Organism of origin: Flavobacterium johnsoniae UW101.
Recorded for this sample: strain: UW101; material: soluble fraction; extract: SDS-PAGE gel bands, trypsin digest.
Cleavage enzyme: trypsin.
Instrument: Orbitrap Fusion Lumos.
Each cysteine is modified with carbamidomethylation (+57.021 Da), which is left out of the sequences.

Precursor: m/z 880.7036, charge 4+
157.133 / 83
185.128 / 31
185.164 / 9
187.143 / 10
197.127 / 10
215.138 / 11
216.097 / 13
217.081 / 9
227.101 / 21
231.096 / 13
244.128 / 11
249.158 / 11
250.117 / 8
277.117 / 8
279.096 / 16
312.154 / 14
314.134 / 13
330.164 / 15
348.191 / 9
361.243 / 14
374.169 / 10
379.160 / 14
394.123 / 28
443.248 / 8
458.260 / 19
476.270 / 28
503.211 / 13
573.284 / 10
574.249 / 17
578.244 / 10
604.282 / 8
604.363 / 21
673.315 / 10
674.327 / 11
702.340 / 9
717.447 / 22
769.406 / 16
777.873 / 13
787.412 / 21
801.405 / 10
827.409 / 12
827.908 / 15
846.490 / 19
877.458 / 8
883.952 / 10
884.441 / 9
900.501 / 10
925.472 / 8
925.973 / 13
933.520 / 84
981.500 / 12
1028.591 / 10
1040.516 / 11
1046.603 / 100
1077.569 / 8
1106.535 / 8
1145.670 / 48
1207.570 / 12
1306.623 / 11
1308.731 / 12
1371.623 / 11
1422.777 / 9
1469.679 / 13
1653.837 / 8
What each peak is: 361.243 [y3]; 476.270 [y4]; 604.363 [y5]; 717.447 [y6]; 846.490 [y7]; 933.520 [y8]; 1046.603 [y9]; 1145.670 [y10]; 1308.731 [y11]; 1422.777 [y12]; 877.458 [y15²⁺]; 185.128 [b2]; 348.191 [b3]; 578.244 [b5]; 981.500 [b8]; 777.873 [b13²⁺]; 827.409 [b14²⁺]; 883.952 [b15²⁺]; 1106.535 [b19²⁺]; 458.260 [y4-H2O]; 1028.591 [y9-H2O]; 925.472 [b16-H2O²⁺]; 1040.516 [b18-H2O²⁺]; 157.133 [a2]; 187.143 [internal-LT-CO]; 197.127 [internal-LT-H2O]; 215.138 [internal-LT]; 216.097 [internal-TN]; 217.081 [internal-SE]; 227.101 [internal-PE]; 231.096 [internal-TE]; 244.128 [internal-KD]; 277.117 [internal-EF]; 279.096 [internal-YD]; 312.154 [internal-ISE-H2O]; 330.164 [internal-ISE]; 374.169 [internal-PEF]; 379.160 [internal-TNY]; 394.123 [internal-YDD]; 443.248 [internal-VLTE]; 503.211 [internal-PEFE]; 574.249 [internal-PEFEA]; 673.315 [internal-PEFEAV]; 827.908 [b14²⁺ iso1]; 925.973 [b16-H2O²⁺ iso1]
ID: ALYDDFKKPEFEAVLTETNYVISELKDTIK [very high, 99%]
PTMs: none; Precursor mass error: -6.2 ppm; Explained intensity: 81%; Bond coverage: 17 of 29; Order not shown by the fragments: A1-L2, F6-K8, P9-A13, T16-T18, T28-K30